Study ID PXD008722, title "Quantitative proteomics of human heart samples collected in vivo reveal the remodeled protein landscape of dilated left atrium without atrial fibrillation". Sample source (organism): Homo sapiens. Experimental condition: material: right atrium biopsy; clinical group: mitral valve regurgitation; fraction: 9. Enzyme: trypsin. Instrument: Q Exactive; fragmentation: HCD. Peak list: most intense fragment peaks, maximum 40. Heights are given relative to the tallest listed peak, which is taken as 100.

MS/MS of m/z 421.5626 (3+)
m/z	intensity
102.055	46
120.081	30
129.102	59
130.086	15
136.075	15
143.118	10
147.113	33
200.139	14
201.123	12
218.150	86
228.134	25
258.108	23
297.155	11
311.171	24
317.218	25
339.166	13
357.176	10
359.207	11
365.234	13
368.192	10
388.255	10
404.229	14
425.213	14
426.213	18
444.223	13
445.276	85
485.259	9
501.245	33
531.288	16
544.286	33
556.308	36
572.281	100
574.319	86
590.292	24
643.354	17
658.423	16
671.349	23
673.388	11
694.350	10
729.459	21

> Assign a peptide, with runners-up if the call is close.
EGKFGAVEGAVAK
Match confidence: near certain, 99%
Alternatives: nothing close

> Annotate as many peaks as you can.
102.06 -> a1 | 120.08 -> immonium F | 129.10 -> y1-H2O | 130.09 -> y1-NH3 | 147.11 -> y1 | 200.14 -> y2-H2O | 201.12 -> y2-NH3 | 218.15 -> y2 | 228.13 -> int(GAV) | 258.11 -> int(EGA) | 297.16 -> b3-H2O | 317.22 -> y3 | 357.18 -> int(GAVE) | 388.26 -> y4 | 404.23 -> int(KFGA) | 444.22 -> b4-H2O | 445.28 -> y5 | 501.25 -> b5-H2O | 556.31 -> y6-H2O | 572.28 -> b6-H2O | 574.32 -> y6 | 590.29 -> b6 | 671.35 -> b7-H2O | 673.39 -> y7

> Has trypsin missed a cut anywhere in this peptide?
The count is 1, after K3.

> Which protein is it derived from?
Prostaglandin E synthase 2 (PTGES2, Q9H7Z7), residues 267 to 279.